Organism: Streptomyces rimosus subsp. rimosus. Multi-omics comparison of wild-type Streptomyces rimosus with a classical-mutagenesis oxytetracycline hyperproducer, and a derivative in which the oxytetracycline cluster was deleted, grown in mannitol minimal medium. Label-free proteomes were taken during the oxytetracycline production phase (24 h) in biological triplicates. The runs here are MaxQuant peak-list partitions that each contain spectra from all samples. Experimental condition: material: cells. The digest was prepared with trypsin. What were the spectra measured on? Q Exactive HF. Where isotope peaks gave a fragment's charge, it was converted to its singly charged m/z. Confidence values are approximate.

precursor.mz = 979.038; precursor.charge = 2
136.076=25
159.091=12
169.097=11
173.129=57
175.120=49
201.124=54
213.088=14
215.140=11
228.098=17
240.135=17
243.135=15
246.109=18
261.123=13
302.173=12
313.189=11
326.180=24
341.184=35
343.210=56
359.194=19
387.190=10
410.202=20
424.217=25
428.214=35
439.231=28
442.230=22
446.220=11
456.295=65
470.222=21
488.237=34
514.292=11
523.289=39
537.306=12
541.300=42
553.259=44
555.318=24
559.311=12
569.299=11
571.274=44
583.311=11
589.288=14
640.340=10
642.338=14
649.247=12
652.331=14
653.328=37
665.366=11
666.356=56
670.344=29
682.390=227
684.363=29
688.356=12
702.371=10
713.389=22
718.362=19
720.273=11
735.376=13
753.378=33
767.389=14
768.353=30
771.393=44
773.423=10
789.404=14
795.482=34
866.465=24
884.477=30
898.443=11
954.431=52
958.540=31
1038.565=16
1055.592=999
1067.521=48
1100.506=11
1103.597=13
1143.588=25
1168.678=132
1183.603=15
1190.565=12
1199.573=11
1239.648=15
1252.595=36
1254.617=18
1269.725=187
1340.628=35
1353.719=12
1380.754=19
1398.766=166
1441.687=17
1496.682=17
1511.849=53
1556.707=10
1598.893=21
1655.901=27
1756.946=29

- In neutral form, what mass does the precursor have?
  1956.061 Da, found by subtracting 1.00728 from the m/z and multiplying the difference by 2.

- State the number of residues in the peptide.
  A total of 18 residues.

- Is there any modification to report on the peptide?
  Negative.

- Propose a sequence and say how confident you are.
  * TVTGSLETLPYLPELPAR (prob. 0.99)

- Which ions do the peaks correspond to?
  175.12: y1 | 343.21: y3 | 456.30: y4 | 682.39: y6 | 795.48: y7 | 958.54: y8 | 1055.59: y9 | 1168.68: y10 | 1269.73: y11 | 1398.77: y12 | 1511.85: y13 | 1598.89: y14 | 1655.90: y15 | 1756.95: y16 | 201.12: b2 | 302.17: b3 | 359.19: b4 | 559.31: b6 | 688.36: b7 | 789.40: b8 | 326.18: y3-NH3 | 665.37: y6-NH3 | 1038.57: y9-NH3 | 1380.75: y12-H2O | 341.18: b4-H2O | 428.21: b5-H2O | 541.30: b6-H2O | 670.34: b7-H2O | 771.39: b8-H2O | 884.48: b9-H2O | 173.13: a2 | 169.10: internal PA | 215.14: internal TL | 228.10: internal TGS-H2O | 243.14: internal LE | 246.11: internal TGS | 261.12: internal PY | 387.19: internal GSLE | 713.39: internal PYLPEL | 136.08: Y immonium

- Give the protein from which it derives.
  Cobalamin-independent synthase, Catalytic domain (SRIMR7_11765, A0ABY3YYZ6), residues 36 to 53.

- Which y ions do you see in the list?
  y1, y3, y4, y6, y7, y8, y9, y10, y11, y12, y13, y14, y15 and y16.